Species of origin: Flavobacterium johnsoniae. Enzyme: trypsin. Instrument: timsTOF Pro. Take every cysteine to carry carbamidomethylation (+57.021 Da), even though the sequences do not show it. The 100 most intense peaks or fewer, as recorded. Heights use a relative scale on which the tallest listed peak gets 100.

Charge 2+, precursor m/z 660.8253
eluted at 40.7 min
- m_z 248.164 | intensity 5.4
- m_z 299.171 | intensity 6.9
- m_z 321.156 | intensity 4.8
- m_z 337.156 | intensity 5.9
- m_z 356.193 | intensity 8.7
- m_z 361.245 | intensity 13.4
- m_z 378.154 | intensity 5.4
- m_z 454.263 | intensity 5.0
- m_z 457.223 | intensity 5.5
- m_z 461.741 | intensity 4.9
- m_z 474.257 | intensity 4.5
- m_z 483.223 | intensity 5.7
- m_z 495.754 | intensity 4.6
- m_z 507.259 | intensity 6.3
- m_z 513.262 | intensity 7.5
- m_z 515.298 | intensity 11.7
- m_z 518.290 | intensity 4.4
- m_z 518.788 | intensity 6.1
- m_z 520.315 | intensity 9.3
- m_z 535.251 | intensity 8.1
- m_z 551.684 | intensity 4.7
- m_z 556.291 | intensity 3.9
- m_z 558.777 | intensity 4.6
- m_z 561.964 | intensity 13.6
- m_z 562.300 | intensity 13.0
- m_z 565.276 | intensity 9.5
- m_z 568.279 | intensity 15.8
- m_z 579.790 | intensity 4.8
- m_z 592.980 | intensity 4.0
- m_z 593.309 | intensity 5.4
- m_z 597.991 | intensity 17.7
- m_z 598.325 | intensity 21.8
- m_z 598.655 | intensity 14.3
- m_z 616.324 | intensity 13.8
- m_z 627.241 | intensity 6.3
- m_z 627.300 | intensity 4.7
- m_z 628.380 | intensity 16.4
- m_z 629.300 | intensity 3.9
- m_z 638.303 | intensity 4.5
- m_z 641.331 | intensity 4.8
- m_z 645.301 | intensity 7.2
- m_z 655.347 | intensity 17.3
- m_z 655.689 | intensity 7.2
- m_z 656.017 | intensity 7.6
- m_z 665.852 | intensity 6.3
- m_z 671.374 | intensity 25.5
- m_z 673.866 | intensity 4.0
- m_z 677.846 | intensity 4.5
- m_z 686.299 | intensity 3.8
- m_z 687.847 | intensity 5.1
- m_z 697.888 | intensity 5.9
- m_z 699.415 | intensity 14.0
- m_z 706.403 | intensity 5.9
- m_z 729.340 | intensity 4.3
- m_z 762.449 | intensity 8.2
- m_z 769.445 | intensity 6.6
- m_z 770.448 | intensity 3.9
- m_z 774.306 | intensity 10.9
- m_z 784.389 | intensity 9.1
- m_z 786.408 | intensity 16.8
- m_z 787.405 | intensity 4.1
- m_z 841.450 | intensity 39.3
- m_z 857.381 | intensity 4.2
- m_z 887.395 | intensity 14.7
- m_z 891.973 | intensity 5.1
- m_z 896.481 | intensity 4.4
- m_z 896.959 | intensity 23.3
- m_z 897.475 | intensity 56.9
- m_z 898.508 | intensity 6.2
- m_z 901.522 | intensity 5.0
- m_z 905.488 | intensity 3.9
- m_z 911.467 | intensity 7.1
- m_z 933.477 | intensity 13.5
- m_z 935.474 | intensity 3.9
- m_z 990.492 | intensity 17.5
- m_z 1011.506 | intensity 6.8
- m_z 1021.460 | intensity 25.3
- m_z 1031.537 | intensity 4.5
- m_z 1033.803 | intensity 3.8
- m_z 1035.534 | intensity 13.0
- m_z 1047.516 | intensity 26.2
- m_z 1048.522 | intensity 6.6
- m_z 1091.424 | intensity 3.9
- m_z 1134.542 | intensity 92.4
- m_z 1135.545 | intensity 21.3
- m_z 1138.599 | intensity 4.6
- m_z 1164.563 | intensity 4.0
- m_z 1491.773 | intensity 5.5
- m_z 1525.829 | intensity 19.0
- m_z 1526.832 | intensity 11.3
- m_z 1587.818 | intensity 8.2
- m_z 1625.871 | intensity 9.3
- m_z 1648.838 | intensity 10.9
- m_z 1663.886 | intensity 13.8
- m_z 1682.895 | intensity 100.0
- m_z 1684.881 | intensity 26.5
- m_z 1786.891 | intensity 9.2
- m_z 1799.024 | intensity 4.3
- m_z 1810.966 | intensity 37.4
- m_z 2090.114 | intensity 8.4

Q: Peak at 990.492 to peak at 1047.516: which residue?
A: The separation is 57.024, consistent with glycine (G) at residue mass 57.021.

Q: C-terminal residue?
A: That is lysine (K).

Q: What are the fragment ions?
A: y2 +TK at 248.164, y3 +I at 361.245, y5 +YF at 671.374, y6 +D at 786.408, y7 +F at 933.477, y8 +G at 990.492, y8++ at 495.754, y9 +G at 1047.516, y10 +S at 1134.542, b6 at 535.251, y10-H2O++ at 558.777, a6 at 507.259, y6 13C at 787.405, y9 13C at 1048.522, y10 13C at 1135.545

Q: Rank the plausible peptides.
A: SVSGGFDYFITK, 0.99

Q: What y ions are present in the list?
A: y2, y3, y5, y6, y7, y8, y9 and y10.